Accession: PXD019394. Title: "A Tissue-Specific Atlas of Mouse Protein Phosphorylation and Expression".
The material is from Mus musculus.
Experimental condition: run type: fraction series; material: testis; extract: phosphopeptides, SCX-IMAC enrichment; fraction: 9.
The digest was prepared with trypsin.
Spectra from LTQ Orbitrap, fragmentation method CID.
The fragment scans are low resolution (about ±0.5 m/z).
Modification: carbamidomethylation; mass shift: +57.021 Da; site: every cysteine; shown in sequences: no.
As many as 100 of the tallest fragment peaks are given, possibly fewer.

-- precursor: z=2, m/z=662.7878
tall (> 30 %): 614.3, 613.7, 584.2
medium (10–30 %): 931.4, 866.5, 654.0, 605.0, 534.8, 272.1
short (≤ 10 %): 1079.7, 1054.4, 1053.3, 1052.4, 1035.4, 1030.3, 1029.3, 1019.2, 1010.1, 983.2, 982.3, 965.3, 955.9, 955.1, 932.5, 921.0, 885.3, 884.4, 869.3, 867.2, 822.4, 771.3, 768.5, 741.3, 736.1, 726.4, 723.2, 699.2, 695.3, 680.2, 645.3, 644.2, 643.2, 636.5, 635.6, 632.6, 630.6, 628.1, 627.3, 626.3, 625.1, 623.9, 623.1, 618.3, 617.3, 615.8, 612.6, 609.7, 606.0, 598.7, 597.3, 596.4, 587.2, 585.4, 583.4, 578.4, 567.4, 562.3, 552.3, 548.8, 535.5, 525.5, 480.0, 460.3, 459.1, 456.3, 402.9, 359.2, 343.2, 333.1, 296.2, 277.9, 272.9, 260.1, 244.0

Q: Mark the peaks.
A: y2 272.1 | b3 296.2 | y3 343.2 | y9-H3PO4^2+ 534.8 | y10-H3PO4^2+ 578.4 | y5 584.2 | y5 13C 585.4 | precursor-H3PO4^2+ 613.7 | b5 626.3 | b5 13C 627.3 | b6-H3PO4 643.2 | precursor-H2O^2+ 654.0 | y6 699.2 | b6 741.3 | b7-H3PO4 771.3 | y7 866.5 | b7 869.3 | b8-H3PO4 884.4 | b8-H3PO4 13C 885.3 | y8-H3PO4 931.4 | y8-H3PO4 13C 932.5 | b8 982.3 | b8 13C 983.2 | y8 1029.3 | y8 13C 1030.3 | b9 1053.3

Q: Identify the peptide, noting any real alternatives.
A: ASHYS(ph)DQLAPR
ID confidence: 99%
Competing matches: -

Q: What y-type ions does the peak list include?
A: y2, y3, y5, y6, y7 and y8.

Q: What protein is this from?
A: Protein transport protein Sec16A (Sec16a, E9QAT4), residues 1241 to 1251.

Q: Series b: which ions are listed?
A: b3, b5, b6, b7, b8 and b9.

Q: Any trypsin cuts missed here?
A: No site was missed.